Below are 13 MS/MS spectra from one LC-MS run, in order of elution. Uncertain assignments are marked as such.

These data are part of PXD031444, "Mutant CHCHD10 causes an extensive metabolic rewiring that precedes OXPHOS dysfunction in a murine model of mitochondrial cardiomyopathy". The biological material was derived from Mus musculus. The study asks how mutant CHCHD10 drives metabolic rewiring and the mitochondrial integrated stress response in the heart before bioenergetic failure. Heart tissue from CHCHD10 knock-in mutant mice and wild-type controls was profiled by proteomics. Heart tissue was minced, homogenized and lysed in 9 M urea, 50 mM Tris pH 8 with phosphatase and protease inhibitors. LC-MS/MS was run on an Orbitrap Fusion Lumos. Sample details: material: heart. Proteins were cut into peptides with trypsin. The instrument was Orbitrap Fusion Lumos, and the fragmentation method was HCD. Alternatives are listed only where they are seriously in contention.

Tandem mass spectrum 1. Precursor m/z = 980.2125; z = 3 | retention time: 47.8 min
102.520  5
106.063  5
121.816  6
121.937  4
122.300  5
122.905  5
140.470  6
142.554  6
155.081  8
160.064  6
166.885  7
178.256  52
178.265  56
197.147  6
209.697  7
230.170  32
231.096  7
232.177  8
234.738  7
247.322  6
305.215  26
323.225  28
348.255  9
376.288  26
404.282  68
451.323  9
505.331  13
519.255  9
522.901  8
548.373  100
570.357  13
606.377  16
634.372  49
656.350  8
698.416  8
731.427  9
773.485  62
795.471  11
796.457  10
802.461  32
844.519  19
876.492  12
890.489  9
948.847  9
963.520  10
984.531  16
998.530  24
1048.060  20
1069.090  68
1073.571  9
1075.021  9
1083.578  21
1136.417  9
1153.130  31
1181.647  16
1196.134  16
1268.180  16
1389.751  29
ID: [TMTpro]-VTEPAPPEK[TMTpro]AESEVAPGAPK[TMTpro] with a sodium ion in place of a proton (+21.982 Da); the site is not settled
Confidence: 0.90
Not ruled out: none
Interpreted peaks: 451.323 -> y1, 548.373 -> y2, 773.485 -> y5, 844.519 -> y6, 1069.090 -> y15^2, 1153.130 -> y17^2, 1268.180 -> y19^2, 404.282 -> b1, 505.331 -> b2, 634.372 -> b3, 731.427 -> b4, 802.461 -> b5, 890.489 -> b11^2, 998.530 -> b13^2, 1048.060 -> b14^2, 1083.578 -> b15^2, 1196.134 -> b18^2, 963.520 -> y13-17^2, 376.288 -> a1, 606.377 -> a3, 155.081 -> internal PG, 231.096 -> internal TE, 305.215 -> intact tag

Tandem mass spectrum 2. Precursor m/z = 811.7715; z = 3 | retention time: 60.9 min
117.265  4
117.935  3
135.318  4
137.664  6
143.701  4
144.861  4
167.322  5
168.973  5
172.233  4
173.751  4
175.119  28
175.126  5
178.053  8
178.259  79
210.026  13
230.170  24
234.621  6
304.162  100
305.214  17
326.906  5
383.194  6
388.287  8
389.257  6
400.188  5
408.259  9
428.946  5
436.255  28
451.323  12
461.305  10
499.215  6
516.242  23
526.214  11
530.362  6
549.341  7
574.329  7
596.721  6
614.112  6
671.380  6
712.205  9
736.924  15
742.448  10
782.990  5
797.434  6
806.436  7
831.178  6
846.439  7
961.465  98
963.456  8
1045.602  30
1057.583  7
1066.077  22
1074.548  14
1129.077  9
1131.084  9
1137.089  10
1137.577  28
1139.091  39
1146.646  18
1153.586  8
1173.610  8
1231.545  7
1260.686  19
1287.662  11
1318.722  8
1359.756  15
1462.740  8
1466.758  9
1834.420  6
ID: [TMTpro]-MLD[Dehydrated]AEDIVNTPK[TMTpro]PDER
Confidence: 0.55
Not ruled out: [TMTpro]-MLDAE[Dehydrated]DIVNTPK[TMTpro]PDER, probability 0.25
Interpreted peaks for the leading candidate: 175.119 -> y1, 304.162 -> y2, 516.242 -> y4, 1045.602 -> y6, 1146.646 -> y7, 1260.686 -> y8, 1359.756 -> y9, 736.924 -> y10^2, 436.255 -> b1, 549.341 -> b2, 846.439 -> b5, 961.465 -> b6, 1074.548 -> b7, 1173.610 -> b8, 1287.662 -> b9, 499.215 -> y4-17, 671.380 -> y9-18^2, 408.259 -> a1, 530.362 -> internal PK[TMTpro], 742.448 -> internal PK[TMTpro]PD, 305.214 -> intact tag

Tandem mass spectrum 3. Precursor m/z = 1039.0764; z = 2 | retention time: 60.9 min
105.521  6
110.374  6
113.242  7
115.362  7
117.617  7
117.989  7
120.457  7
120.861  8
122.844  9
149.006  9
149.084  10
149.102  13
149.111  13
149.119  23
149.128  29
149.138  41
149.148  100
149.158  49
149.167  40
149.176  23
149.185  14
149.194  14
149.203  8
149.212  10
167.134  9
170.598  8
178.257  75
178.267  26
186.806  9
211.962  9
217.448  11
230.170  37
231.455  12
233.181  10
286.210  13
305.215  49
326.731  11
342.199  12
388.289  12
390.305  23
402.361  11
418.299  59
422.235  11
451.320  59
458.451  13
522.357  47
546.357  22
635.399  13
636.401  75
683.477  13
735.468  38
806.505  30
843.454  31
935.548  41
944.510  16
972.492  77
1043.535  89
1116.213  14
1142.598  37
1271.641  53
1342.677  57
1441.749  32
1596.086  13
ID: [TMTpro]-LQD[Dehydrated]AEEAVEAVNAK[TMTpro]
Confidence: 0.60
Not ruled out: [TMTpro]-LQDAE[Dehydrated]EAVEAVNAK[TMTpro], probability 0.30
Interpreted peaks for the leading candidate: 451.320 -> y1, 522.357 -> y2, 636.401 -> y3, 735.468 -> y4, 806.505 -> y5, 935.548 -> y6, 418.299 -> b1, 546.357 -> b2, 843.454 -> b5, 972.492 -> b6, 1043.535 -> b7, 1142.598 -> b8, 1271.641 -> b9, 1342.677 -> b10, 1441.749 -> b11, 390.305 -> a1, 305.215 -> intact tag

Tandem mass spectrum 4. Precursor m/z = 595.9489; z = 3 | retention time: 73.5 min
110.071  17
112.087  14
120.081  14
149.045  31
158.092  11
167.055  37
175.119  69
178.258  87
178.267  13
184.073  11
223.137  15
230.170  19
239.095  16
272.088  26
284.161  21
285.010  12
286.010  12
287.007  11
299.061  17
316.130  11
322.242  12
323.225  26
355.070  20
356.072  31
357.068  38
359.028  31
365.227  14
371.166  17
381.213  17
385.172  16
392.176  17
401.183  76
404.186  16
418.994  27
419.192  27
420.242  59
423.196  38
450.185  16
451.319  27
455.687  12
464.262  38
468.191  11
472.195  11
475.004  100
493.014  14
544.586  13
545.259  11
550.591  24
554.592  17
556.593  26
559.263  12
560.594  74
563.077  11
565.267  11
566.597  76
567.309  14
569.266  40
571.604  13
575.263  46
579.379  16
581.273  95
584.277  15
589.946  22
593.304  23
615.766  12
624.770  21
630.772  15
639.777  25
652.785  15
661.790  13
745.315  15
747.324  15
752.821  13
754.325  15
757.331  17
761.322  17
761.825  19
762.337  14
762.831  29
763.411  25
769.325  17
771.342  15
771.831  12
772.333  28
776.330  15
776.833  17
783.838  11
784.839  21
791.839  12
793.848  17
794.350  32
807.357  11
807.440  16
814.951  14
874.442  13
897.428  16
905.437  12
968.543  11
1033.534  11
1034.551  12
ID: [TMTpro]-DFSATDLTEFAAR with a calcium ion in place of two protons (+37.947 Da) (unlocalised)
Confidence: 0.40
Not ruled out: none
Interpreted peaks: 175.119 -> y1, 464.262 -> y4, 316.130 -> y5^2, 423.196 -> y7^2, 420.242 -> b1, 567.309 -> b2, 158.092 -> y1-17, 472.195 -> y8-17^2, 589.946 -> p-18^3, 112.087 -> immonium R-17, 120.081 -> immonium F

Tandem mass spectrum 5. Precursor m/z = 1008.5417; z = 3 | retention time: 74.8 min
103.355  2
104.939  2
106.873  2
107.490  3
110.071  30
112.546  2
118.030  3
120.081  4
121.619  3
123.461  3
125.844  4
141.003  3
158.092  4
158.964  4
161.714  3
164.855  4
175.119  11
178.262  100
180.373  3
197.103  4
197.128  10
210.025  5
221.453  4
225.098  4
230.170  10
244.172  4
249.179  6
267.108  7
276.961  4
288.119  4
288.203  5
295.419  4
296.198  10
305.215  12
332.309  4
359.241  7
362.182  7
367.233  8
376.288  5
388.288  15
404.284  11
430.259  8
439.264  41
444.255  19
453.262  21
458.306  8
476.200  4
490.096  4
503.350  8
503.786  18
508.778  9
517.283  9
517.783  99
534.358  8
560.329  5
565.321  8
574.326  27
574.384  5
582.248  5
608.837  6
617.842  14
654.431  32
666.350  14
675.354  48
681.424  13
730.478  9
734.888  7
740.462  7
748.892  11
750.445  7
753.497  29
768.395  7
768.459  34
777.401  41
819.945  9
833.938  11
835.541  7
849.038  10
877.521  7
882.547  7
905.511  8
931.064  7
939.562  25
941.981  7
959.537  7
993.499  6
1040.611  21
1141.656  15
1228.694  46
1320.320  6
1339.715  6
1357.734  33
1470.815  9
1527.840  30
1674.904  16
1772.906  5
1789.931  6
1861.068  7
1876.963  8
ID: [TMTpro]-KTFSHELSDFGLESTTGEVPVVAIR
Confidence: 0.98
Not ruled out: none
Share of listed intensity explained: 68%
Interpreted peaks: 175.119 -> y1, 288.203 -> y2, 359.241 -> y3, 458.306 -> y4, 654.431 -> y6, 753.497 -> y7, 882.547 -> y8, 939.562 -> y9, 1040.611 -> y10, 1141.656 -> y11, 1228.694 -> y12, 1357.734 -> y13, 1470.815 -> y14, 1527.840 -> y15, 1674.904 -> y16, 1789.931 -> y17, 1876.963 -> y18, 534.358 -> b2, 681.424 -> b3, 768.459 -> b4, 905.511 -> b5, 453.262 -> b5^2, 517.783 -> b6^2, 574.326 -> b7^2, 617.842 -> b8^2, 675.354 -> b9^2, 748.892 -> b10^2, 777.401 -> b11^2, 833.938 -> b12^2, 941.981 -> b14^2, 158.092 -> y1-17, 1339.715 -> y13-18, 1772.906 -> y17-17, 750.445 -> b4-18, 444.255 -> b5-18^2, 508.778 -> b6-18^2, 565.321 -> b7-18^2, 608.837 -> b8-18^2, 666.350 -> b9-18^2, 768.395 -> b11-18^2, 740.462 -> a4, 877.521 -> a5, 197.103 -> internal SH-28, 197.128 -> internal VP, 225.098 -> internal SH, 267.108 -> internal HE, 288.119 -> internal TGE, 296.198 -> internal VPV, 367.233 -> internal PVVA, 110.071 -> immonium H, 120.081 -> immonium F, 305.215 -> intact tag

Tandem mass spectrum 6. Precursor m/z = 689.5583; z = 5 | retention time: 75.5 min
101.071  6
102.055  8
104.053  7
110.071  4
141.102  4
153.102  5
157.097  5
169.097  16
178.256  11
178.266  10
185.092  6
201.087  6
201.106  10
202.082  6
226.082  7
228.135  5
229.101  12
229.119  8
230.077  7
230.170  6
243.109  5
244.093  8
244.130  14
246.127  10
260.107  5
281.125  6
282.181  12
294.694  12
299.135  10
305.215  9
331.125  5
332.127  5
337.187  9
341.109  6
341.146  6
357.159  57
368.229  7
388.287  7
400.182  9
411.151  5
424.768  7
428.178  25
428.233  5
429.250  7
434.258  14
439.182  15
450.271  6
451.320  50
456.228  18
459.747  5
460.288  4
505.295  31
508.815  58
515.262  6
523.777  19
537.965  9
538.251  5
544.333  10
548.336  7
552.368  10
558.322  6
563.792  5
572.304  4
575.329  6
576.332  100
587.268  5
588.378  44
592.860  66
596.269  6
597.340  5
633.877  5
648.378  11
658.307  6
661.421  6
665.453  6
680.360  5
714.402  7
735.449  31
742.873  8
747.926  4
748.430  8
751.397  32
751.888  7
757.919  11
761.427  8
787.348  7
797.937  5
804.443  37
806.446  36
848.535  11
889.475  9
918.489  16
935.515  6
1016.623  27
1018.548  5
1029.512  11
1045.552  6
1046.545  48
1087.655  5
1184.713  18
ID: [TMTpro]-EAALN[Deamidated]NQPMQVMAEPSNEPAPALFHK[TMTpro]
Confidence: 0.95
Not ruled out: none
Share of listed intensity explained: 79%
Interpreted peaks: 451.320 -> y1, 588.378 -> y2, 294.694 -> y2^2, 735.449 -> y3, 368.229 -> y3^2, 848.535 -> y4, 424.768 -> y4^2, 460.288 -> y5^2, 1016.623 -> y6, 508.815 -> y6^2, 1087.655 -> y7, 544.333 -> y7^2, 1184.713 -> y8, 592.860 -> y8^2, 714.402 -> y10^2, 757.919 -> y11^2, 806.446 -> y12^2, 537.965 -> y12^3, 434.258 -> b1, 505.295 -> b2, 576.332 -> b3, 804.443 -> b5, 918.489 -> b6, 1046.545 -> b7, 648.378 -> y9-18^2, 797.937 -> y12-17^2, 558.322 -> b3-18, 1029.512 -> b7-17, 548.336 -> a3, 1018.548 -> a7, 141.102 -> internal PA-28, 157.097 -> internal PS-28, 169.097 -> internal PA, 185.092 -> internal PS, 201.087 -> internal AE, 201.106 -> internal PM-28, 202.082 -> internal SN, 226.082 -> internal NE-18, 228.135 -> internal QV, 229.101 -> internal PM, 229.119 -> internal LN[Deamidated], 230.077 -> internal N[Deamidated]N, 243.109 -> internal NQ, 244.093 -> internal NE, 260.107 -> internal MQ, 281.125 -> internal PSN-18, 282.181 -> internal PAL, 299.135 -> internal PSN, 331.125 -> internal SNE, 332.127 -> internal MAE, 337.187 -> internal PAPA, 341.146 -> internal NEP, 357.159 -> internal QPM, 428.178 -> internal EPSN, 429.250 -> internal PALF, 450.271 -> internal PAPAL, 456.228 -> internal PMQV, 587.268 -> internal PMQVM, 596.269 -> internal PSNEPA, 597.340 -> internal PAPALF, 658.307 -> internal PMQVMA, 101.071 -> immonium Q, 102.055 -> immonium E, 104.053 -> immonium M, 110.071 -> immonium H, 305.215 -> intact tag

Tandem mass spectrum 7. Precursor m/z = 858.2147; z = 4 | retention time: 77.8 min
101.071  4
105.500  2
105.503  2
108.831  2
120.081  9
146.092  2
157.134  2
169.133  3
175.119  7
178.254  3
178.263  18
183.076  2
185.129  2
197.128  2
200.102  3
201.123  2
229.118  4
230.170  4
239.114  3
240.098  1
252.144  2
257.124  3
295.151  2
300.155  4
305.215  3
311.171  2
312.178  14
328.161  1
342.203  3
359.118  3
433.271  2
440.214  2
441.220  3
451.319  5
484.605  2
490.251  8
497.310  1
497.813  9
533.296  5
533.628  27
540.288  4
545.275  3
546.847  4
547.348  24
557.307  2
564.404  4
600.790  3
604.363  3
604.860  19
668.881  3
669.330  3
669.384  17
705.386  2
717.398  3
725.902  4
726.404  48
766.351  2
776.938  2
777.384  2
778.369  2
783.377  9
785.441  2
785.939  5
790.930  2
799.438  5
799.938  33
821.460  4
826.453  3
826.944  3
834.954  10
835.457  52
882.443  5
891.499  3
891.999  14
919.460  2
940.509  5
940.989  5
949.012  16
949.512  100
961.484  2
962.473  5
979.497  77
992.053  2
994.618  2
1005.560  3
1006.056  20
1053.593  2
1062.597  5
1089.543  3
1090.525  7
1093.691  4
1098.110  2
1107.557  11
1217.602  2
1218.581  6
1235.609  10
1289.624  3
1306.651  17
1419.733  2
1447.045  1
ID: [TMTpro]-QK[TMTpro]EVN[Deamidated]ENFAIDLIAQQPVNEVEHR
Confidence: 0.85
Not ruled out: [TMTpro]-QK[TMTpro]EVNEN[Deamidated]FAIDLIAQQPVNEVEHR, probability 0.15
Share of listed intensity explained: 78%
Interpreted peaks for the leading candidate: 175.119 -> y1, 312.178 -> y2, 441.220 -> y3, 540.288 -> y4, 669.330 -> y5, 783.377 -> y6, 882.443 -> y7, 979.497 -> y8, 490.251 -> y8^2, 1107.557 -> y9, 1235.609 -> y10, 1306.651 -> y11, 1419.733 -> y12, 433.271 -> b1, 994.618 -> b3, 497.813 -> b3^2, 1093.691 -> b4, 547.348 -> b4^2, 604.860 -> b5^2, 669.384 -> b6^2, 726.404 -> b7^2, 799.938 -> b8^2, 835.457 -> b9^2, 891.999 -> b10^2, 949.512 -> b11^2, 1006.056 -> b12^2, 1062.597 -> b13^2, 1098.110 -> b14^2, 295.151 -> y2-17, 766.351 -> y6-17, 961.484 -> y8-18, 962.473 -> y8-17, 1089.543 -> y9-18, 1090.525 -> y9-17, 545.275 -> y9-18^2, 1217.602 -> y10-18, 1218.581 -> y10-17, 1289.624 -> y11-17, 717.398 -> b7-18^2, 790.930 -> b8-18^2, 826.453 -> b9-18^2, 826.944 -> b9-17^2, 940.509 -> b11-18^2, 1053.593 -> b13-18^2, 157.134 -> internal AI-28, 169.133 -> internal PV-28, 185.129 -> internal AI, 197.128 -> internal PV, 200.102 -> internal AQ, 201.123 -> internal EV-28, 229.118 -> internal EV, 257.124 -> internal QQ, 300.155 -> internal AID, 311.171 -> internal PVN, 328.161 -> internal AQQ, 342.203 -> internal IDL, 359.118 -> internal N[Deamidated]EN, 440.214 -> internal PVNE, 101.071 -> immonium Q, 120.081 -> immonium F, 305.215 -> intact tag

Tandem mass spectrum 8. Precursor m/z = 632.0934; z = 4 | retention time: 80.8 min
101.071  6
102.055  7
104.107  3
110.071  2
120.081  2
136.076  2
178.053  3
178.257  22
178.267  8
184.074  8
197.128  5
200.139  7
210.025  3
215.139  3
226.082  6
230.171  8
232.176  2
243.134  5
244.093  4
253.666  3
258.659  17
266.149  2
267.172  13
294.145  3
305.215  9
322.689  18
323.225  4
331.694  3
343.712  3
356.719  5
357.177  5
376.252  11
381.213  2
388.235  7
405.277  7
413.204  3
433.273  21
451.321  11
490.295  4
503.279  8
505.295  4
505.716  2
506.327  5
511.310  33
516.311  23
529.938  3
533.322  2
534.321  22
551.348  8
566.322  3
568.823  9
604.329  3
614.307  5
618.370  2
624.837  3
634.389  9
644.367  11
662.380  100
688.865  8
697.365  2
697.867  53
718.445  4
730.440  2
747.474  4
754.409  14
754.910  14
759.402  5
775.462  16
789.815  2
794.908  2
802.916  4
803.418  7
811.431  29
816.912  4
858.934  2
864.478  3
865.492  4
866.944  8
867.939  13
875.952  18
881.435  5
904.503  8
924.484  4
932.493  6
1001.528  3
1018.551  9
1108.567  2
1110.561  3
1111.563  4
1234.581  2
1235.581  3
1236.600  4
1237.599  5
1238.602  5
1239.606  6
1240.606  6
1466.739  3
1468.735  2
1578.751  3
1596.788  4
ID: [TMTpro]-AGTQIENIEEDFRN[Ammonia-loss]GLK[TMTpro]
Confidence: 0.70
Not ruled out: none
Interpreted peaks: 451.321 -> y1, 718.445 -> y4, 511.310 -> y6^2, 568.823 -> y7^2, 697.867 -> y9^2, 754.409 -> y10^2, 503.279 -> y10^3, 811.431 -> y11^2, 875.952 -> y12^2, 932.493 -> y13^2, 376.252 -> b1, 433.273 -> b2, 534.321 -> b3, 662.380 -> b4, 775.462 -> b5, 904.503 -> b6, 1018.551 -> b7, 624.837 -> y8-17^2, 688.865 -> y9-18^2, 802.916 -> y11-17^2, 866.944 -> y12-18^2, 516.311 -> b3-18, 644.367 -> b4-18, 1001.528 -> b7-17, 405.277 -> a2, 506.327 -> a3, 634.389 -> a4, 747.474 -> a5, 215.139 -> internal IE-28, 226.082 -> internal EN-18, 243.134 -> internal IE, 244.093 -> internal EN, 357.177 -> internal IEN, 101.071 -> immonium Q, 102.055 -> immonium E, 120.081 -> immonium F, 305.215 -> intact tag, 754.910 -> y10^2 isotope, 803.418 -> y11-17^2 isotope

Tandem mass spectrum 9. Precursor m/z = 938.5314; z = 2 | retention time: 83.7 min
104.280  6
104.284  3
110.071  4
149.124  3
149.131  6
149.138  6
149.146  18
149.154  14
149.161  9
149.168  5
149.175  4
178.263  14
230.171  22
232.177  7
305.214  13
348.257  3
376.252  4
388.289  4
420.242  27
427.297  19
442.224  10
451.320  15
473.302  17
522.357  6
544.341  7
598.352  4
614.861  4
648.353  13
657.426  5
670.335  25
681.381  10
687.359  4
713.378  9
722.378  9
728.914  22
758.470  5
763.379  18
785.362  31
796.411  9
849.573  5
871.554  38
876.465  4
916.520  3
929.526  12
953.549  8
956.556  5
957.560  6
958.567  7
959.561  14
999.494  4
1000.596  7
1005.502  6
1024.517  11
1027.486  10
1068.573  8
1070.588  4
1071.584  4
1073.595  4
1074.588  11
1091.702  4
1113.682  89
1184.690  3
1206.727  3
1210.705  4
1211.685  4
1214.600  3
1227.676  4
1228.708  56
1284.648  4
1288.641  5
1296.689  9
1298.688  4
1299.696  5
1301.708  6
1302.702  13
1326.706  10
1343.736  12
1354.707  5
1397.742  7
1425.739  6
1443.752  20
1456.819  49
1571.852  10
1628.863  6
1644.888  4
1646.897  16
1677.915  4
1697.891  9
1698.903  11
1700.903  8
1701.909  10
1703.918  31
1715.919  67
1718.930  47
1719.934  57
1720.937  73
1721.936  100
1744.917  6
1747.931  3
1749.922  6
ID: not identified

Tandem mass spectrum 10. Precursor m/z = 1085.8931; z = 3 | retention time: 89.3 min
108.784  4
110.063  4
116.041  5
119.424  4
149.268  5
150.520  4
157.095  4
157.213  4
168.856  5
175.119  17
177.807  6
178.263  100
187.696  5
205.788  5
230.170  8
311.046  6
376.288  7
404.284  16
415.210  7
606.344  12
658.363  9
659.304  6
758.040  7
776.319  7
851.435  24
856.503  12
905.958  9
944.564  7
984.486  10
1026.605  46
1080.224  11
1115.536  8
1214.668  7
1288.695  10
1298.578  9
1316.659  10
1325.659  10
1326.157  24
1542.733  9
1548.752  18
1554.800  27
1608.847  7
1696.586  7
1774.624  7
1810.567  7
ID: [TMTpro]-VSDAISTQYPVVDHEFDAVVVGAGGAGLR with a sodium ion in place of a proton (+21.982 Da) (unlocalised)
Confidence: 0.40
Not ruled out: none
Interpreted peaks: 175.119 -> y1, 658.363 -> y8, 856.503 -> y10, 1026.605 -> y12, 1288.695 -> y14, 1554.800 -> y16, 1325.659 -> y26^2, 404.284 -> b1, 606.344 -> b3, 984.486 -> b15^2, 1115.536 -> b17^2, 1316.659 -> y26-18^2, 376.288 -> a1, 1080.224 -> p-17^3, 1326.157 -> y26^2 isotope

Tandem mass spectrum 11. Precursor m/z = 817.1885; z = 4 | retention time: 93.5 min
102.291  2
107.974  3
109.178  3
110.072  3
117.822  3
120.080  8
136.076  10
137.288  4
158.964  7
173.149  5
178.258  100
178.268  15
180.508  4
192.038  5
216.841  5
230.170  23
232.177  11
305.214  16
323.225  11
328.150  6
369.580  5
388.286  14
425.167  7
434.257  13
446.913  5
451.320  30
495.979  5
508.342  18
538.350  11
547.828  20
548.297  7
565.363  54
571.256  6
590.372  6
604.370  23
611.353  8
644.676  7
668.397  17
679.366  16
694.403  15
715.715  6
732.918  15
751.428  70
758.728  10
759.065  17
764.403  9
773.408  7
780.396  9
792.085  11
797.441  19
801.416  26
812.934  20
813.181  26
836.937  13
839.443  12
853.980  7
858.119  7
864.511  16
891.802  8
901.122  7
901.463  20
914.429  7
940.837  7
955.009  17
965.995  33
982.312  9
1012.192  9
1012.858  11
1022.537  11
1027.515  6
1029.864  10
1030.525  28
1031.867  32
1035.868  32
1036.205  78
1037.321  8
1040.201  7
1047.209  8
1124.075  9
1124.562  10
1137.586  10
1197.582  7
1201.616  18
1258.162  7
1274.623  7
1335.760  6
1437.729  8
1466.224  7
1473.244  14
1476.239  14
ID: no reliable match

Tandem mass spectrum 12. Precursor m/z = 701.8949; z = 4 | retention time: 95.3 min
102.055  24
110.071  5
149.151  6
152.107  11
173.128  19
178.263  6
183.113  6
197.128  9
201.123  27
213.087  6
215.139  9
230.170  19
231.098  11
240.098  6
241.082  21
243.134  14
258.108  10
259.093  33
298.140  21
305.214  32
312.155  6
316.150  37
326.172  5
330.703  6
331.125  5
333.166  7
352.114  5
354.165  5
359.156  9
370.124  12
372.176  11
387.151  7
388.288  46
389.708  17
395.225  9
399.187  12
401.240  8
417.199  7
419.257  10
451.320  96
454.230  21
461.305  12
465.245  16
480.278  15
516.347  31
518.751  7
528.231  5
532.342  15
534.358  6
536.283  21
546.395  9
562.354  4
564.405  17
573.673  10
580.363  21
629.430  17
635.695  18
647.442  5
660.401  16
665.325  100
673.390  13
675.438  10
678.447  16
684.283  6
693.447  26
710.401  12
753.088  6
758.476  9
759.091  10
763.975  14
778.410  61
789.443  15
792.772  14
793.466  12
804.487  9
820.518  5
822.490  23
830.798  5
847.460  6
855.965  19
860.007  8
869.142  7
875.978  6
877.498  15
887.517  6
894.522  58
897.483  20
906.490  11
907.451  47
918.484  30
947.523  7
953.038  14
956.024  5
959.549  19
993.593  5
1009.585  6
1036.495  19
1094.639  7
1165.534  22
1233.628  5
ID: [TMTpro]-C[Carbamidomethyl]AELEEELK[TMTpro]TVTN[Deamidated]NLK[TMTpro]
Confidence: 0.90
Not ruled out: [TMTpro]-C[Carbamidomethyl]AELEEELK[TMTpro]TVTNN[Deamidated]LK[TMTpro], probability 0.05
Share of listed intensity explained: 48%
Interpreted peaks for the leading candidate: 451.320 -> y1, 564.405 -> y2, 678.447 -> y3, 894.522 -> y5, 993.593 -> y6, 1094.639 -> y7, 763.975 -> y8^2, 820.518 -> y9^2, 465.245 -> b1, 536.283 -> b2, 665.325 -> b3, 778.410 -> b4, 907.451 -> b5, 1036.495 -> b6, 1165.534 -> b7, 855.965 -> b9^2, 906.490 -> b10^2, 956.024 -> b11^2, 546.395 -> y2-18, 877.498 -> y5-17, 847.460 -> b9-17^2, 897.483 -> b10-18^2, 298.140 -> internal VTN[Deamidated]-18, 316.150 -> internal VTN[Deamidated], 331.125 -> internal TN[Deamidated]N, 354.165 -> internal ELE-18, 372.176 -> internal ELE, 417.199 -> internal TVTN[Deamidated], 629.430 -> internal LK[TMTpro]T-18, 647.442 -> internal LK[TMTpro]T, 675.438 -> internal ELK[TMTpro], 102.055 -> immonium E, 305.214 -> intact tag

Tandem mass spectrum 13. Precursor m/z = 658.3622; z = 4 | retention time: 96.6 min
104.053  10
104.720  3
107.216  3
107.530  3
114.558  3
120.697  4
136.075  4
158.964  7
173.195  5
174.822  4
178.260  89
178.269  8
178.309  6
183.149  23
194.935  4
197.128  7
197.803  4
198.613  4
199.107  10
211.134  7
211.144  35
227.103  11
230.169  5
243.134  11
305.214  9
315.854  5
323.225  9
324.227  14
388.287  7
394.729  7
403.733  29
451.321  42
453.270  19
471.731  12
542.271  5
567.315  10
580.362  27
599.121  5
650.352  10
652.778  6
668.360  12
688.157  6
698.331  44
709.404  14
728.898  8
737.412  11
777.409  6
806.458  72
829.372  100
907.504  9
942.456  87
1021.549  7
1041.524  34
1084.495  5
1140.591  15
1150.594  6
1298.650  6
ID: [TMTpro]-YDDMLVVP[Oxidation]IIENTPEEK[TMTpro] isolated at M+1
Confidence: 0.90
Not ruled out: none
Share of listed intensity explained: 59%
Interpreted peaks: 451.321 -> y1, 580.362 -> y2, 709.404 -> y3, 806.458 -> y4, 403.733 -> y4^2, 907.504 -> y5, 1021.549 -> y6, 1150.594 -> y7, 698.331 -> b3, 829.372 -> b4, 942.456 -> b5, 1041.524 -> b6, 1140.591 -> b7, 394.729 -> y4-18^2, 199.107 -> internal TP, 227.103 -> internal PE, 243.134 -> internal IE, 104.053 -> immonium M, 136.075 -> immonium Y, 305.214 -> intact tag